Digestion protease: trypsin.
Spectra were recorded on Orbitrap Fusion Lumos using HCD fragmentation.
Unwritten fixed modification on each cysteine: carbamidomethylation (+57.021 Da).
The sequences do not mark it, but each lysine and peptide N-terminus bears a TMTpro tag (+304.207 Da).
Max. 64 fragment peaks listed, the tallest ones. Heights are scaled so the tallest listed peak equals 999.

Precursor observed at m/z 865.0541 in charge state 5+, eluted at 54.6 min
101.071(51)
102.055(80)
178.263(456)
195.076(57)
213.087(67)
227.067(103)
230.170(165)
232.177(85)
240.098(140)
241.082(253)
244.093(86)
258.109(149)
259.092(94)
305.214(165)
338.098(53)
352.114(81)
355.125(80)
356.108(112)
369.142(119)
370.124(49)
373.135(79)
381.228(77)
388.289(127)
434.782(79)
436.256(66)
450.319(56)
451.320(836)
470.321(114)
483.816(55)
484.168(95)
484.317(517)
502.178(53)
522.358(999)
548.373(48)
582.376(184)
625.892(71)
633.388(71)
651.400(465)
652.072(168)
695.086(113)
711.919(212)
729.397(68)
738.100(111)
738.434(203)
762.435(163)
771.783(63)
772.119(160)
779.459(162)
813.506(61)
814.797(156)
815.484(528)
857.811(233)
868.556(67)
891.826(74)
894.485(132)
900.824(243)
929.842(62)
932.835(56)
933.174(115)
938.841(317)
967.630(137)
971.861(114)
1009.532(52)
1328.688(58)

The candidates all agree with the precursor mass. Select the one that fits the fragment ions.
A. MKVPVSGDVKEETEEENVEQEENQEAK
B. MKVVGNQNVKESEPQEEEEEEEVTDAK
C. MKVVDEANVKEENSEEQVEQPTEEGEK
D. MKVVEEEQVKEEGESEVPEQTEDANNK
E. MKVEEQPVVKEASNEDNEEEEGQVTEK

The answer is A.

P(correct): 0.99
Annotation: 101.071 = imm. Q | 102.055 = imm. E | 240.098 = int EQ-H2O | 241.082 = int EE-H2O | 244.093 = int EN | 258.109 = int EQ | 259.092 = int EE | 305.214 = tag ion | 355.125 = int EEN-H2O | 373.135 = int EEN | 381.228 = y4-H2O++ | 434.782 = b2++ | 436.256 = b1+ | 451.320 = y1+ | 484.317 = b3++ | 502.178 = int EEEN | 522.358 = y2+ | 582.376 = b5++ | 625.892 = b6++ | 633.388 = y3-H2O+ | 651.400 = y3+ | 652.072 = b10+++ | 695.086 = b11+++ | 711.919 = b8++ | 738.100 = b12+++ | 738.434 = b12+++ iso1 | 762.435 = y4-NH3+ | 771.783 = b13+++ | 772.119 = b13+++ iso1 | 779.459 = y4+ | 814.797 = b14+++ | 857.811 = b15+++ | 868.556 = b2+ | 900.824 = b16+++ | 938.841 = b17+++ | 967.630 = b3+ | 971.861 = b18+++